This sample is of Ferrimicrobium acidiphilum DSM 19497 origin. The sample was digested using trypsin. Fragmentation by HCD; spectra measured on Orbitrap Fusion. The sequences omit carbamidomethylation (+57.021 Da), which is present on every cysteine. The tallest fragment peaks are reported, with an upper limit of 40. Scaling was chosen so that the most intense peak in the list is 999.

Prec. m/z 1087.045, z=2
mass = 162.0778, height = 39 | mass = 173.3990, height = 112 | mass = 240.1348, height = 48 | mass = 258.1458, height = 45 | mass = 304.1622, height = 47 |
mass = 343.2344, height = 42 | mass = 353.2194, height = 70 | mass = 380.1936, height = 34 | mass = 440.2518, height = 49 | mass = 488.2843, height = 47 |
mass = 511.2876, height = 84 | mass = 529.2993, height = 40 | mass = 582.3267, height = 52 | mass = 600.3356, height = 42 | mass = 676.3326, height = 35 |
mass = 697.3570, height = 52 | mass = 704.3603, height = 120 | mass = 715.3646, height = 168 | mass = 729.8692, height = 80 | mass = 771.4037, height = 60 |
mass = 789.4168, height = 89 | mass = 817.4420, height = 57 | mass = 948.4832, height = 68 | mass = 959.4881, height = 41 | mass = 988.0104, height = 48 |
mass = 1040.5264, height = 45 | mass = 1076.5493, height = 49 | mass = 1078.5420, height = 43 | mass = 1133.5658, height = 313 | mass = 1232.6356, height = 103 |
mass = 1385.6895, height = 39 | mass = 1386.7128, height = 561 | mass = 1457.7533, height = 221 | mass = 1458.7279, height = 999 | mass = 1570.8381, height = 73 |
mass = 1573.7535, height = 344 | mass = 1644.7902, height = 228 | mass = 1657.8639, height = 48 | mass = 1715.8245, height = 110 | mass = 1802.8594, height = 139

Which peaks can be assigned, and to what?
304.1622 [y2+], 488.2843 [y4+], 704.3603 [y6+], 817.4420 [y7+], 948.4832 [y8+], 1076.5493 [y9+], 1133.5658 [y10+], 1232.6356 [y11+], 1458.7279 [y13+], 729.8692 [y13++], 1573.7535 [y14+], 1644.7902 [y15+], 1715.8245 [y16+], 1802.8594 [y17+], 258.1458 [b3+], 529.2993 [b6+], 600.3356 [b7+], 715.3646 [b8+], 1040.5264 [b11+], 240.1348 [b3-H2O+], 353.2194 [b4-H2O+], 440.2518 [b5-H2O+], 511.2876 [b6-H2O+], 582.3267 [b7-H2O+], 697.3570 [b8-H2O+], 1078.5420 [p-NH3++]

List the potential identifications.
VASISAADPEVGQMISEAIER (0.99)

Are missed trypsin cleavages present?
There are none.

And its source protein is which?
Chaperonin GroEL (groL2, A0A0D8FWT3), residues 146 to 166.